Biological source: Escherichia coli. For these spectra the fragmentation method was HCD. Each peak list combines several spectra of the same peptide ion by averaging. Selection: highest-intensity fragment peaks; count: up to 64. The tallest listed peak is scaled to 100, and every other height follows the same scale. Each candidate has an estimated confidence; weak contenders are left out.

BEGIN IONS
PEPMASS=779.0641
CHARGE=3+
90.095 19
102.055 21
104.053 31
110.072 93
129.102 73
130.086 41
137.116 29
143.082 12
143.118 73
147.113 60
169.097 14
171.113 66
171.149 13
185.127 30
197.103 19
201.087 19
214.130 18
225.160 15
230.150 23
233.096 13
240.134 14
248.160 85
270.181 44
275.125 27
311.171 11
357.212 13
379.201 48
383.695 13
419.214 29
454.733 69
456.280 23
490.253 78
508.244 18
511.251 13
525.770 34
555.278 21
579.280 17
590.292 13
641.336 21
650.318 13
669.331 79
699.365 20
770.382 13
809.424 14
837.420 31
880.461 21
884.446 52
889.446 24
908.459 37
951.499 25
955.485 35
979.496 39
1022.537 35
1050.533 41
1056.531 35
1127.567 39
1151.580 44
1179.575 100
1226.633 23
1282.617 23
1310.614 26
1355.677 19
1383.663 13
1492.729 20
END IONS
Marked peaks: 102.06 is Imm-E | 110.07 is Imm-H | 143.12 is a2 | 171.11 is b2 | 185.13 is y1 | 270.18 is b3 | 357.21 is y3 | 456.28 is y4 | 555.28 is b10^2 | 669.33 is y13-H2O^2 | 699.37 is y6 | 884.45 is y8 | 955.49 is y9 | 1056.53 is y10 | 1127.57 is y11 | 1226.63 is y12 | 1355.68 is y13 | 1492.73 is y14
Assignment: GLVVEAHHHEVATAGQNEVATR(+10) (confident, 99%)
Molecular formula: C92[13C]6H157N29[15N]4O33 | Theoretical neutral mass: 2334.1704 Da | Intensity explained: 34% | Taxon: Escherichia coli | Residues whose order the peaks leave open: G1-L2, V4-H8, G15-Q16, N17-E18, A20-T21